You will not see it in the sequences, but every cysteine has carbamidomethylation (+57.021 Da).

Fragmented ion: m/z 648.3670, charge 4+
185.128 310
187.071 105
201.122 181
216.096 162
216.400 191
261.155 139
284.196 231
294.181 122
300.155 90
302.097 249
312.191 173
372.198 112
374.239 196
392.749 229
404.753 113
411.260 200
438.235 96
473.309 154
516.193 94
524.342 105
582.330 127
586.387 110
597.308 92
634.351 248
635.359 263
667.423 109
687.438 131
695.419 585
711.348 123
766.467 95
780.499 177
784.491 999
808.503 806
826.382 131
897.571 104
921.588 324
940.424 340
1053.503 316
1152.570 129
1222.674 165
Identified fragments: 261.155 y2 +NK, 374.239 y3 +L, 473.309 y4 +V, 586.387 y5 +L, 687.438 y6 +T, 784.491 y7 +P, 392.749 y7++, 897.571 y8 +L, 635.359 y12++, 216.096 b2 +TN, 372.198 b3 +R, 582.330 b5 +PL, 695.419 b6 +L, 808.503 b7 +I, 404.753 b7++, 921.588 b8 +I, 1222.674 b11 +ADD, 667.423 a6, 187.071 int AD, 294.181 int LPT-H2O, 300.155 int IAD, 302.097 int ADD, 312.191 int LPT, 411.260 int PTLV, 524.342 int PTLVL
Peptide: TNRPLLIIADDVDGEALPTLVLNK 0.99
Modified residues: none
Formula: C115H196N30O37
Mass error: +0.4 ppm
Cleavages seen: 15 of 23
Source protein: Chaperonin GroEL (groEL, Q8CWW6)
Species: Streptococcus mutans
Residues whose order the peaks leave open: T1-N2, P4-L5, A9-D11, D13-A16, N23-K24
Another precursor seems to contribute: IAVLGPGSWGTALSQVLNDNGHEVR, 4+, precursor 648.34. Ions: 185.128 b2, 284.196 b3, 597.308 y5, 711.348 y6, 826.382 y7, 940.424 y8, 1053.503 y9, 1152.570 y10

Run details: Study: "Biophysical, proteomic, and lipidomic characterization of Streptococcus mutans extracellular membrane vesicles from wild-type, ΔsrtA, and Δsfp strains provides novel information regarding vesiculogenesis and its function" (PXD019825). The material is from Streptococcus mutans serotype C. Sample conditions: material: cytoplasmic membrane; medium: Terleckyj defined medium; genotype: wild type. Proteolytic enzyme: trypsin. For these measurements the instrument was Q Exactive HF.